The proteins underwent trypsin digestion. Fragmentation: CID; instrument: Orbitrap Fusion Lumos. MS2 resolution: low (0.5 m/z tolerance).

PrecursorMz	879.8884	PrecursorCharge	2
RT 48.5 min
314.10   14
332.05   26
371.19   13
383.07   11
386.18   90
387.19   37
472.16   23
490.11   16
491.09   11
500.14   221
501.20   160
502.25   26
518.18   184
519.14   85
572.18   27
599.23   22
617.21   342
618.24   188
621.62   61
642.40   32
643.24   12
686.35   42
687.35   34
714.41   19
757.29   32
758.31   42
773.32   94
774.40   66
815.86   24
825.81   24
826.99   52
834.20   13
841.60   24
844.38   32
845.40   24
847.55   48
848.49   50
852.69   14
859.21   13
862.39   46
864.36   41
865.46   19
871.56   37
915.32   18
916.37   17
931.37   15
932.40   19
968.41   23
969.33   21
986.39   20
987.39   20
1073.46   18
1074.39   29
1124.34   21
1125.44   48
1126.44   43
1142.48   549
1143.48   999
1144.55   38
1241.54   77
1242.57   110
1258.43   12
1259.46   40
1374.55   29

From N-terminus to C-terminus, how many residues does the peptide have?
The peptide has 17 residues.

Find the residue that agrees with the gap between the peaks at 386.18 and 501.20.
The spacing of 115.02 matches aspartate (D), whose residue mass is 115.03.

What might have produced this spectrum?
(ac)-SDSWVPNSASGQDPGGR [99%]

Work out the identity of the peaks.
386.18 y4; 501.20 y5; 773.32 y8; 844.38 y9; 1142.48 y12; 332.05 b3; 518.18 b4; 617.21 b5; 915.32 b8; 986.39 b9; 1073.46 b10; 1125.44 y12-NH3; 314.10 b3-H2O; 500.14 b4-H2O; 599.23 b5-H2O; 968.41 b9-H2O; 502.25 y5 M+1; 519.14 b4 M+1; 1126.44 y12-NH3 M+1

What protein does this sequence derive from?
Fanconi anemia group A protein (FANCA, O15360), residues 2 to 18.